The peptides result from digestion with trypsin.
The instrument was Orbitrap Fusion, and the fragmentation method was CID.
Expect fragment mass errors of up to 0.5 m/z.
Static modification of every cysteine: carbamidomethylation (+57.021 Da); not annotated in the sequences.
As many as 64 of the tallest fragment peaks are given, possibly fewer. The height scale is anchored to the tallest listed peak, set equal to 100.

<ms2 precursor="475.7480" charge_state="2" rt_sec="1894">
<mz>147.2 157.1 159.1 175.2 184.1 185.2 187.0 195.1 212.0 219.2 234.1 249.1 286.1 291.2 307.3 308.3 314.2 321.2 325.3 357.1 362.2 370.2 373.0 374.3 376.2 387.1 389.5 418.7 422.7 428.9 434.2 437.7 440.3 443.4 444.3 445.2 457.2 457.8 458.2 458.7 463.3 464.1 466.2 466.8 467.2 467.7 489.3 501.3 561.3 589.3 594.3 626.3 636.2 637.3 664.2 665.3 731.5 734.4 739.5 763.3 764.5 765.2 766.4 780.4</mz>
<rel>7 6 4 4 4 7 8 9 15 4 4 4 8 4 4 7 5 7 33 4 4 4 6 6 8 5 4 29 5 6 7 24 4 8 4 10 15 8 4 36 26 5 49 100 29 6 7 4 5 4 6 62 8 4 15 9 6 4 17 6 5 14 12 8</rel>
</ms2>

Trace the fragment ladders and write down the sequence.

Precursor m/z 475.7480 at 2+ works out to 949.481 Da neutral mass.

The y series is read from the C-terminus and starts from water plus a proton (19.018):
y1 147.2: +128.2 = K/Q
y2 234.1: +86.9 = S
y4 376.2: +142.1 = a mass that would fit A + A
y5 463.3: +87.1 = S
y6 626.3: +163.0 = Y
y7 739.5: +113.2 = L/I
MH+ exceeds the last y ion by 211.0, corresponding to perhaps N + P (order unknown)

b ions: N-terminus first, starting mass one proton (1.007):
b2 212.0: +211.0 = perhaps N + P (order unknown)
b3 325.3: +113.3 = L/I

That gives (211.0 Da)LYS(142.1 Da)S(K/Q); these steps do not settle the rest. Leu and Ile weigh the same, so both are written L.

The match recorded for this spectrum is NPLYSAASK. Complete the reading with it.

- NP: calculated 211.096, observed 211.0
- AA: calculated 142.074, observed 142.1
Total: 949.487 Da calculated, 949.481 Da from the precursor.

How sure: 0.99
What each peak is: 147.2 (y1), 234.1 (y2), 376.2 (y4), 463.3 (y5), 626.3 (y6), 739.5 (y7), 418.7 (y8++), 212.0 (b2), 325.3 (b3), 445.2 (y5-H2O), 195.1 (b2-NH3), 307.3 (b3-H2O), 184.1 (a2), 466.8 (p-H2O++)